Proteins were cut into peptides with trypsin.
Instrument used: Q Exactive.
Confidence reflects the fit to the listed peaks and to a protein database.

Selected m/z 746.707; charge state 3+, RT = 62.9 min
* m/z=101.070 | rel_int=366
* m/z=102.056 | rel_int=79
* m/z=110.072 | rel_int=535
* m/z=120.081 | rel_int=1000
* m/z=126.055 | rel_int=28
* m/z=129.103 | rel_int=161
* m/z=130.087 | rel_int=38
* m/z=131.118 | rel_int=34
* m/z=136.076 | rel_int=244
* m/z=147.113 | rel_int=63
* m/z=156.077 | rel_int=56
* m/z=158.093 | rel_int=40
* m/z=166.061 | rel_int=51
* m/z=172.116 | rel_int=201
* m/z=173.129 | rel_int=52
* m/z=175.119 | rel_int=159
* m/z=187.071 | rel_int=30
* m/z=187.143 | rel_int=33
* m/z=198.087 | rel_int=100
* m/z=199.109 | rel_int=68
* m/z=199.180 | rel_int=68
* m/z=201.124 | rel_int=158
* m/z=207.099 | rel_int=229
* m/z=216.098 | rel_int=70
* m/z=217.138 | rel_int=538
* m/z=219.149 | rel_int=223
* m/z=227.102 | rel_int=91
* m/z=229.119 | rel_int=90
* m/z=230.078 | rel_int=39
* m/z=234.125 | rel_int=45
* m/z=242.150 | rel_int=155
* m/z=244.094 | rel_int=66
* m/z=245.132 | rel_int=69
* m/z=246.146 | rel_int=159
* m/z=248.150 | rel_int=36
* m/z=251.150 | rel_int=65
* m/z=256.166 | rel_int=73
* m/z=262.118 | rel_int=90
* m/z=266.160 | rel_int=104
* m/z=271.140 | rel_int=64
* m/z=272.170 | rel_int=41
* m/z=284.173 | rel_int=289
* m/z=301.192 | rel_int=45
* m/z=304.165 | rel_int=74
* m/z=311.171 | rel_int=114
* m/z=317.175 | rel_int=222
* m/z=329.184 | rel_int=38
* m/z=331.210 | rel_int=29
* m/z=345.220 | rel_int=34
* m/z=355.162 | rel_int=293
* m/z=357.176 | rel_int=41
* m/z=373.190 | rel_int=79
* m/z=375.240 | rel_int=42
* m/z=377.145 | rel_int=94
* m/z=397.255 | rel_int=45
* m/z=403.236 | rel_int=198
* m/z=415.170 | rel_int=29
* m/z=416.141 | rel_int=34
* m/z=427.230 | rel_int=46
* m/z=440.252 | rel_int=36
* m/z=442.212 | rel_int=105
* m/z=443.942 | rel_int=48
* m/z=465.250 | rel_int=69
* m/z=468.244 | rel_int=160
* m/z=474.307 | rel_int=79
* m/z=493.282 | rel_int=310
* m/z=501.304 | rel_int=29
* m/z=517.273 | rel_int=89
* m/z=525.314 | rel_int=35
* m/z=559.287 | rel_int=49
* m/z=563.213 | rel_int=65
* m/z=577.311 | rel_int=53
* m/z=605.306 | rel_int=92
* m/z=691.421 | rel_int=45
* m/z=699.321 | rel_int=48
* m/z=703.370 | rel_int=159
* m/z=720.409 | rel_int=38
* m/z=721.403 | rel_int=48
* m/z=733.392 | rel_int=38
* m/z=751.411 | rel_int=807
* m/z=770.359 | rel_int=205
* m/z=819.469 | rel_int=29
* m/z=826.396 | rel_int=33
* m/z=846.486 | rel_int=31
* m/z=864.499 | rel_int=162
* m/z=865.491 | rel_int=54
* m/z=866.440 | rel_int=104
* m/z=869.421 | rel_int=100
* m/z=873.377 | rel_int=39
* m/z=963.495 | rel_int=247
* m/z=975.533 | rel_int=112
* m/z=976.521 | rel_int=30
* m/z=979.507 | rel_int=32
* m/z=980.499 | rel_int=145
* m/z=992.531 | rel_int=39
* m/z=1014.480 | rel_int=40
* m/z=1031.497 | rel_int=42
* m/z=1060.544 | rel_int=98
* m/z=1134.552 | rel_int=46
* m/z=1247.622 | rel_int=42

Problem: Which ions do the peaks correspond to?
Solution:
F immonium: 120.081
H immonium: 110.072
y(9): 963.495
Y immonium: 136.076
y(7): 703.370
y(1): 175.119
y(8): 866.440
y(10): 1060.544
y(5): 517.273
a(1): 102.056
a(2): 216.098
b(2): 244.094
b(8): 1031.497
b(8)-NH3: 1014.480
y(1)-NH3: 158.093
y(3): 331.210
internal HYN: 415.170

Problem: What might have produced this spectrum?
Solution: ENFILHYNFPPYSVGEVGR - 0.98

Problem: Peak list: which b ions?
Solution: b2 and b8.

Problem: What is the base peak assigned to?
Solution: The peak at m/z 120.081 is the ion F immonium, which here means the immonium ion of phenylalanine.

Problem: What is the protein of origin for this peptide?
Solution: Polyribonucleotide nucleotidyltransferase (pnp, A0AA87NT67, Treponema medium), residues 373 to 391.

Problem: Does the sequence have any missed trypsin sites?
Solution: No missed sites.